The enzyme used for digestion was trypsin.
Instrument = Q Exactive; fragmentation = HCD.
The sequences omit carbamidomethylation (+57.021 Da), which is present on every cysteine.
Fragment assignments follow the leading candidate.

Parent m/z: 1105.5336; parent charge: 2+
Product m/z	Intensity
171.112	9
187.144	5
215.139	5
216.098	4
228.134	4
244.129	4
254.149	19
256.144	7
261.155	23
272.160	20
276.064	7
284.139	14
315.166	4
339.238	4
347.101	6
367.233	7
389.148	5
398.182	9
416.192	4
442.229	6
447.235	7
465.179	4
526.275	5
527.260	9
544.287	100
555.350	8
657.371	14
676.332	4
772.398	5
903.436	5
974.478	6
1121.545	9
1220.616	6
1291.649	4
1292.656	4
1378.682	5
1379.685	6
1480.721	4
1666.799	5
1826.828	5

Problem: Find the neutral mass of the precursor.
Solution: The value is 2209.053 Da, the product of (m/z − 1.00728) and 2.

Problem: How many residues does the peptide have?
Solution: It contains 20 residues.

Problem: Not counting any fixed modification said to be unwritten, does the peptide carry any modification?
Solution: No, none.

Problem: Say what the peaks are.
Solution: 171.112 -> b2, 187.144 -> internal LT-CO, 215.139 -> internal LT, 244.129 -> y2-NH3, 254.149 -> b3-H2O, 256.144 -> internal PW-CO, 261.155 -> y2, 272.160 -> b3, 276.064 -> internal CD, 284.139 -> internal PW, 347.101 -> internal CDA, 367.233 -> b4-H2O, 389.148 -> internal LCD, 398.182 -> internal PWN, 447.235 -> y3, 465.179 -> internal FAMD, 526.275 -> y4-H2O, 527.260 -> b5-H2O, 544.287 -> y4, 657.371 -> y5, 772.398 -> y6, 903.436 -> y7, 974.478 -> y8, 1121.545 -> y9, 1220.616 -> y10, 1291.649 -> y11, 1292.656 -> y11 isotope, 1378.682 -> y12, 1379.685 -> y12 isotope

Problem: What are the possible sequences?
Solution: GLTLCDATSAVFAMDIPWNK
P(correct): 99%

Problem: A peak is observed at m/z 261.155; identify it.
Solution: m/z 261.155 is assigned as y2, that is, the last 2 residues (NK), charge 1+.

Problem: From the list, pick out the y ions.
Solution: y2, y3, y4, y5, y6, y7, y8, y9, y10, y11 and y12.